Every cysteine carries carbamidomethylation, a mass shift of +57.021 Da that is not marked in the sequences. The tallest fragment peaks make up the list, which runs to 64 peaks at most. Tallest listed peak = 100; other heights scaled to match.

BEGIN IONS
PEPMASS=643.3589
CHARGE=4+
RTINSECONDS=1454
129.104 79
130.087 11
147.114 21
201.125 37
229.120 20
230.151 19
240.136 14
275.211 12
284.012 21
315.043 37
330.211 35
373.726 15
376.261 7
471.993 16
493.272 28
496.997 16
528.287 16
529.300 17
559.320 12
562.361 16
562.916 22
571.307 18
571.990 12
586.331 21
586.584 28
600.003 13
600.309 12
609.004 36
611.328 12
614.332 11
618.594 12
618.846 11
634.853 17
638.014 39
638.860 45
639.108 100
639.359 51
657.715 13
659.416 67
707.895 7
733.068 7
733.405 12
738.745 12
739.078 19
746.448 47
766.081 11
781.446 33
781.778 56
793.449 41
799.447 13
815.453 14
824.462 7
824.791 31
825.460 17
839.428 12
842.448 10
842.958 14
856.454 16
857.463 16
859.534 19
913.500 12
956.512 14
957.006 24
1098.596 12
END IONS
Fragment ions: 147.11: y1+ +K, 275.21: y2+ +K, 376.26: y3+ +T, 562.36: y5+ +SV, 659.42: y6+ +P, 330.21: y6++, 746.45: y7+ +S, 373.73: y7++, 859.53: y8+ +I, 793.45: y14++, 529.30: y14+++, 657.72: y17+++ +KEK, 738.75: y19+++ +QD, 781.45: y20+++ +K, 586.33: y20++++, 824.46: y21+++ +E, 618.59: y21++++, 229.12: b2+ +VE, 600.31: b5+ +KQD, 493.27: b8++ +KEK, 528.29: b13+++, 856.45: b14++ +E, 571.31: b14+++, 609.00: b15+++ +I, 956.51: b16++ +S, 638.01: b16+++, 766.08: b20+++, 129.10: y1-H2O+, 130.09: y1-NH3+, 913.50: y16-NH3++, 1098.60: y19-H2O++, 839.43: b7-H2O+, 201.13: a2+, 638.86: precursor-H2O++++, 639.11: precursor-NH3++++, 230.15: int(TK), 586.58: y20++++ M+1, 618.85: y21++++ M+1, 639.36: precursor-NH3++++ M+1, 739.08: y19+++ M+1, 781.78: y20+++ M+1, 957.01: b16++ M+1
Match: VEKQDKEKPEKDKEISPSVTKK [0.99]
Chemical formula: C111H192N30O39
Precursor mass error: +4.0 ppm
Explained intensity: 76%
Backbone bonds with an ion: 13 of 21
From protein: RING1 and YY1-binding protein (RYBP, Q8N488)
Location: 84-105
Order taken from the database: Q4-D5, K6-K8, P9-K13, S18-V19

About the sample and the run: Organism of origin: Homo sapiens. Peptides were produced with trypsin as the protease. How were the ions fragmented? By HCD.